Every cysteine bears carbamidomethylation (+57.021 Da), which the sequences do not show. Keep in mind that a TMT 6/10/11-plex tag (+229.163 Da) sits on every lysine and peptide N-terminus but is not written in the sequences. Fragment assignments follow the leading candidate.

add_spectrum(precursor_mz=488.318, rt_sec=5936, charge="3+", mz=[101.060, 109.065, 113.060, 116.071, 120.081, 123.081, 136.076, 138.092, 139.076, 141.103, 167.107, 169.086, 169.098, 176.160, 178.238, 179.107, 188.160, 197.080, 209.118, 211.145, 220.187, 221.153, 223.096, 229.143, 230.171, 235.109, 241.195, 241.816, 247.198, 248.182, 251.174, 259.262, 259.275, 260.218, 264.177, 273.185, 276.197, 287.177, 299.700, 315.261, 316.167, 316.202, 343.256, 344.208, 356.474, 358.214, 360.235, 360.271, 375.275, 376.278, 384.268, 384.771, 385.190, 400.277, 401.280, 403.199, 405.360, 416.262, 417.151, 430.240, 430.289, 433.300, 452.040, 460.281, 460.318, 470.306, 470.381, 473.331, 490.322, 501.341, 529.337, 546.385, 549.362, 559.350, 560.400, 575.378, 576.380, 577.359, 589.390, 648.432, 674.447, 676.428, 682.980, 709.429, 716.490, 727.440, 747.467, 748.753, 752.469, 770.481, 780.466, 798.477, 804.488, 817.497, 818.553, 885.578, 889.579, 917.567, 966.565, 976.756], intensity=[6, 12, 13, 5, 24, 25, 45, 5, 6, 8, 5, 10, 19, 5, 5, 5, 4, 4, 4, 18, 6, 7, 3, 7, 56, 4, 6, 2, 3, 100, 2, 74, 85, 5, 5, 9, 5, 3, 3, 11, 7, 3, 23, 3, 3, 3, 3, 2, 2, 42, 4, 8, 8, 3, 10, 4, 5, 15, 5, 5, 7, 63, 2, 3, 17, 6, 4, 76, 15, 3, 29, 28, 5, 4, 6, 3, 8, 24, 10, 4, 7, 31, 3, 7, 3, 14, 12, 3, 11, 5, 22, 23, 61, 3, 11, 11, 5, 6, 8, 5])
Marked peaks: 120.081 = imm(F), 230.171 = cleaved tag, 315.261 = a1, 343.256 = b1, 376.278 = y1, 430.289 = b2, 433.300 = y2, 546.385 = y3, 549.362 = a3, 559.350 = b3-18, 577.359 = b3, 648.432 = a4, 676.428 = b4, 716.490 = y5, 747.467 = b5, 804.488 = b6, 889.579 = a7, 917.567 = b7
Top hit: LSFVAGLIGK
Confidence: 0.99
Other possibilities: none
Molecular formula: C64[13C]8H121N13[15N]2O16
Calculated mass: 1461.9325 Da
Protein: ComE operon protein 2 (comEB, P32393)
Protein positions: 154-163
Organism: Bacillus subtilis
Observed mass: 1461.932 Da
Stretches of unproven order: none

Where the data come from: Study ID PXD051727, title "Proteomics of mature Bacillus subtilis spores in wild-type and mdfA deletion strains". Source species: Bacillus subtilis PY79. Experimental condition: strain: PY79; material: mature spores; extract: high pH reversed-phase peptide fraction; fraction: 8. For digestion, trypsin was used. Acquisition instrument: Orbitrap Fusion.